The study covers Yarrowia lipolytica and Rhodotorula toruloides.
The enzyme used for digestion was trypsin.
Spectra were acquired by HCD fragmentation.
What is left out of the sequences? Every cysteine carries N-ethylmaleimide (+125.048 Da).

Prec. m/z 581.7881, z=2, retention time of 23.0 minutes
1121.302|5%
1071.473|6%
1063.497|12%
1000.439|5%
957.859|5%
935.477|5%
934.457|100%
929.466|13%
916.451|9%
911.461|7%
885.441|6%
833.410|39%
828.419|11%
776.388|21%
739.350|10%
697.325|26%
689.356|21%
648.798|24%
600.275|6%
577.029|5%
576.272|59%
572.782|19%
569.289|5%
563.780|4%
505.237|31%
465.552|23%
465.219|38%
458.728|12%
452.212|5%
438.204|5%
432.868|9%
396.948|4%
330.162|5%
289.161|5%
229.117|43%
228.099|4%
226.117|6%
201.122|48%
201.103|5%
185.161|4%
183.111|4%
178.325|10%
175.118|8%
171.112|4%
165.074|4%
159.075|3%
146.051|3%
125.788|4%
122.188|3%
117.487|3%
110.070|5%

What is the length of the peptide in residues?
Residue count: 12.

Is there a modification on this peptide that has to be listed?
No modification to report.

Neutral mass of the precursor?
M = (m/z − 1.00728) × 2 = 1161.562 Da.

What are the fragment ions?
y1 +R = 175.12, y3 +GG = 289.16, y5 +SE = 505.24, y6 +A = 576.27, y7 +I = 689.36, y8 +S = 776.39, y9 +G = 833.41, y10 +T = 934.46, y11 +E = 1063.50, b2 +VE = 229.12, b3 +T = 330.16, y10-18 = 916.45, y10-18^2 = 458.73, b6-18 = 569.29, a2 = 201.12, precursor-18^2 = 572.78, internal TG = 159.08

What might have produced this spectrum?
{"VETGSIASEGGR": "firm, 99%"}

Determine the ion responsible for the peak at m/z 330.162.
m/z: 330.162 | Ion: b3 | Description: the first 3 residues (VET), charge 1+